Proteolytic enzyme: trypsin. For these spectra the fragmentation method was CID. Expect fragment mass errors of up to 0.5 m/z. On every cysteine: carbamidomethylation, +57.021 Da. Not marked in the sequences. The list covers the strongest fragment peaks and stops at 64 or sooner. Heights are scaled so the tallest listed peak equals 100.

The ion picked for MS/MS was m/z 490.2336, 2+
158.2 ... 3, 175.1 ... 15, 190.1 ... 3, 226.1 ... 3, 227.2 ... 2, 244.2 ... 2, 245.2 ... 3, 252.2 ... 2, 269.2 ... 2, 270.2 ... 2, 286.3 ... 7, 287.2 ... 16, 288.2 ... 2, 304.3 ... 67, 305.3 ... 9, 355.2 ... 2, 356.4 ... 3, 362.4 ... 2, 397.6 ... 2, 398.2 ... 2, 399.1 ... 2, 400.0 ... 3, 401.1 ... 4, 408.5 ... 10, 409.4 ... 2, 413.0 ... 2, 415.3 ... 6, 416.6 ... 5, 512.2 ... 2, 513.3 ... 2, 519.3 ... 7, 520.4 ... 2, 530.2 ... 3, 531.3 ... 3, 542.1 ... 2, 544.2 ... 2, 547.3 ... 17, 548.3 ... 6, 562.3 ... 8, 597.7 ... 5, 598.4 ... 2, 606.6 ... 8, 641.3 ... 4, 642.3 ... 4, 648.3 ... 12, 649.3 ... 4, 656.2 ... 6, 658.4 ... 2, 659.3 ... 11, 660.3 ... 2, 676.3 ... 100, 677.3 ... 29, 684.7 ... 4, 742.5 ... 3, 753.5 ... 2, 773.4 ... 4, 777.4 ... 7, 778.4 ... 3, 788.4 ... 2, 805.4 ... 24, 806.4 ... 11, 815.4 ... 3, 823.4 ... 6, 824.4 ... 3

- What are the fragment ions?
  y5: 676.3
y2 or b2: 304.3
y5 isotope: 677.3
b6: 805.4
b4: 547.3
b2-NH3: 287.2
y1: 175.1
a5: 648.3
b5-NH3 or y5-NH3: 659.3
b6 isotope: 806.4
y4: 562.3
a4: 519.3
a6: 777.4
b4 isotope: 548.3
y3-H2O: 415.3
b3-NH3: 401.1
y6-NH3: 815.4
b4-NH3: 530.2
y1-NH3: 158.2
y4-H2O: 544.2
b6-NH3: 788.4

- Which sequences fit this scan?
  FRNEEER
Confidence: 0.99

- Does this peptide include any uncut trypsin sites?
  Total missed: 1 (after R2).